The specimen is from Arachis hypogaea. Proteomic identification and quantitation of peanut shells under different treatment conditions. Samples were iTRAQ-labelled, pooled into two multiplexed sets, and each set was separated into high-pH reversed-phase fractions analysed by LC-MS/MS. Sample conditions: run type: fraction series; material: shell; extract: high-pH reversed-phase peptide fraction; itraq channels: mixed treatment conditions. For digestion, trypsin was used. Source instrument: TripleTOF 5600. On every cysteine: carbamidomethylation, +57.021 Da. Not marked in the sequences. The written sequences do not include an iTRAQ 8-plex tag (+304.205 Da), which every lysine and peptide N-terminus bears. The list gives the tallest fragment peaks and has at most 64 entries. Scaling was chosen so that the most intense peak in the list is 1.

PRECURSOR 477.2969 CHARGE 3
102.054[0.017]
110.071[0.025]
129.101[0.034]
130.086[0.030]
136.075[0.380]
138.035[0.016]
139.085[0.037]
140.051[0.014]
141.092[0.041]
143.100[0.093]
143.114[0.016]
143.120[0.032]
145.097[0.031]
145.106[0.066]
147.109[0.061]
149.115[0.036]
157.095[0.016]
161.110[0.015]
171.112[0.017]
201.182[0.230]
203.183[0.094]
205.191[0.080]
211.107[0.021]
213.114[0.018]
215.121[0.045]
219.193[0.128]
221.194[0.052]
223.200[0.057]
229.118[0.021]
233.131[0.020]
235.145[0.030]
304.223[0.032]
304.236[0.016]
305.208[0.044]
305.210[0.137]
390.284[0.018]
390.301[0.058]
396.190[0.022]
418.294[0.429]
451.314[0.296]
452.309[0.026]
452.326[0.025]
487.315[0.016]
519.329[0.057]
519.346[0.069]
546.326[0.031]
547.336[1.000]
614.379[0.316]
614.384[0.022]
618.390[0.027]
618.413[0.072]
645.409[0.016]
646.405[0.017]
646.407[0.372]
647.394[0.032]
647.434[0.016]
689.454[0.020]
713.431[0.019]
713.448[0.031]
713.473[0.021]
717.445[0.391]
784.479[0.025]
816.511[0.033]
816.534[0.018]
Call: LEVAVYK [highly likely]
Formula: C53[13C]14H112N14[15N]2O17
Calculated mass: 1428.8802 Da
Precursor error: -7.9 ppm
Bonds covered: 6 of 6
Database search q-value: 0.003
Order taken from the database: none
Ions assigned:
102.054[0.017] immonium E
110.071[0.025] ?
129.101[0.034] ?
130.086[0.030] ?
136.075[0.380] immonium Y
138.035[0.016] ?
139.085[0.037] ?
140.051[0.014] ?
141.092[0.041] ?
143.100[0.093] ?
143.114[0.016] ?
143.120[0.032] ?
145.097[0.031] ?
145.106[0.066] ?
147.109[0.061] ?
149.115[0.036] ?
157.095[0.016] ?
161.110[0.015] ?
171.112[0.017] int VA
201.182[0.230] ?
203.183[0.094] ?
205.191[0.080] ?
211.107[0.021] int EV-H2O
213.114[0.018] ?
215.121[0.045] ?
219.193[0.128] ?
221.194[0.052] ?
223.200[0.057] ?
229.118[0.021] int EV
233.131[0.020] ?
235.145[0.030] ?
304.223[0.032] ?
304.236[0.016] ?
305.208[0.044] ?
305.210[0.137] whole tag
390.284[0.018] ?
390.301[0.058] a1
396.190[0.022] ?
418.294[0.429] b1
451.314[0.296] y1
452.309[0.026] ?
452.326[0.025] ?
487.315[0.016] ?
519.329[0.057] ?
519.346[0.069] a2
546.326[0.031] ?
547.336[1.000] b2
614.379[0.316] ?
614.384[0.022] y2
618.390[0.027] ?
618.413[0.072] a3
645.409[0.016] ?
646.405[0.017] ?
646.407[0.372] b3
647.394[0.032] ?
647.434[0.016] ?
689.454[0.020] ?
713.431[0.019] ?
713.448[0.031] y3
713.473[0.021] ?
717.445[0.391] b4
784.479[0.025] y4
816.511[0.033] b5
816.534[0.018] ?